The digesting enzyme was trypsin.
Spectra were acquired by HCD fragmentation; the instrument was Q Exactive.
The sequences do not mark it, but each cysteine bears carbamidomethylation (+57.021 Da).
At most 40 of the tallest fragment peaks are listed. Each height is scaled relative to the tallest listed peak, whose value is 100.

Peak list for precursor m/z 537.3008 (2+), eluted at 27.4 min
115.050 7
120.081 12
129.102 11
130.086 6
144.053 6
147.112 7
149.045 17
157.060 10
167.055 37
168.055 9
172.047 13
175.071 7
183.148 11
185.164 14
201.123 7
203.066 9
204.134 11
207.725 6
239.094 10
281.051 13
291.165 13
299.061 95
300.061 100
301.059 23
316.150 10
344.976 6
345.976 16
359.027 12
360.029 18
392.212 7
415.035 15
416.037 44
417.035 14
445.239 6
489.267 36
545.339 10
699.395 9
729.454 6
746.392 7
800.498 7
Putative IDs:
* SGEAAIVIGTR: 90%
Mods: none
Formula: C45H80N14O16
Calculated monoisotopic mass: 1072.5877 Da
Measured neutral mass: 1072.587 Da
Peaks accounted for:
| m/z | ion |
|---|---|
| 545.339 | y5+ |
| 800.498 | y8+ |
| 729.454 | y7+ |